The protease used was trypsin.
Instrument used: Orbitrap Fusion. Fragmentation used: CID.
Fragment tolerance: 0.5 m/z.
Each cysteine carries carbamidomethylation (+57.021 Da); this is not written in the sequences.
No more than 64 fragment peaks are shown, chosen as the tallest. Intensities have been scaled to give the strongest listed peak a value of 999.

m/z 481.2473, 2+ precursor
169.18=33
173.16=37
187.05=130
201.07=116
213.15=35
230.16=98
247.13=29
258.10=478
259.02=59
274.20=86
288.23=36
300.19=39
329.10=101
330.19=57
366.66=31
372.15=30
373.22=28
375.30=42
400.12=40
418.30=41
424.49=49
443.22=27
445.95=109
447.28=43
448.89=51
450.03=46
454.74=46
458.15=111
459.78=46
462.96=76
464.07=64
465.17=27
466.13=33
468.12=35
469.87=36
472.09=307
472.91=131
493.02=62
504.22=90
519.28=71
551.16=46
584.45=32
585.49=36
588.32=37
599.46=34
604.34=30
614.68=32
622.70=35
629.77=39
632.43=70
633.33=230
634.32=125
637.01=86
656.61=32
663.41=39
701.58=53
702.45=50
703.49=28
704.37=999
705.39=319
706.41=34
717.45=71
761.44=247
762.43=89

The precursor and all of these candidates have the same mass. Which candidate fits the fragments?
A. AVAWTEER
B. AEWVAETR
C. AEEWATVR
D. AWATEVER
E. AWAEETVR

E, i.e. AWAEETVR.

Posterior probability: 0.99
Marked peaks: a2 = 230.16; b2 = 258.10; y2 = 274.20; b3 = 329.10; y3 = 375.30; y7²⁺ = 445.95; b4 = 458.15; prec-H2O²⁺ = 472.09; y4 = 504.22; y5 = 633.33; y5 13C = 634.32; y6 = 704.37; y6 13C = 705.39